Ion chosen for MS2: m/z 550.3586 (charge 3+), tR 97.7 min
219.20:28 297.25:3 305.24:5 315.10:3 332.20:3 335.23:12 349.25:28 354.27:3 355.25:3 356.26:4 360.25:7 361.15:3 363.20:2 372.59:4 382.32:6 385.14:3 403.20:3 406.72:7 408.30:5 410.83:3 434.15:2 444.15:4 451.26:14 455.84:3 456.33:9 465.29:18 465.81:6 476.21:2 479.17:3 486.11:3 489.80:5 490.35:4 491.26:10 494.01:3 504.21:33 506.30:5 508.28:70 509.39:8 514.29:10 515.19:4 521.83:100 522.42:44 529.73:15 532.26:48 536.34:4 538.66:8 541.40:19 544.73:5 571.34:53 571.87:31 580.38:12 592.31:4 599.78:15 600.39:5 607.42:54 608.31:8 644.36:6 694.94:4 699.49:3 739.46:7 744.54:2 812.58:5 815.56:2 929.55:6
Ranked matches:
  (+304.21)-LNVLANIVGK(+304.21), probability 0.99
Bond coverage: 7 of 9
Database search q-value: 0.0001
Neutral mass: 1648.054 Da
Annotated peaks:
- b7++, 521.83
- y2+, 508.28
- y3+, 607.42
- b8++, 571.34
- b2+, 532.26
- a2+, 504.21
- b6++, 465.29
- b9++, 599.78
- y1+, 451.26
- b2-H2O+, 514.29
- y2-NH3+, 491.26
- b6-H2O++, 456.33
- y2+ iso1, 509.39
- y3+ iso1, 608.31
- b6+, 929.55
- b5+, 815.56
- b4+, 744.54

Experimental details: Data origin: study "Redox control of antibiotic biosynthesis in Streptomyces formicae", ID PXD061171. Sample species: Streptomyces formicae. The sample: material: whole-cell biomass; medium: SFM agar; time: 5 days growth. Protease: trypsin. Setup: Orbitrap Eclipse, CID. Fragment masses are of low resolution, good to about 0.5 m/z.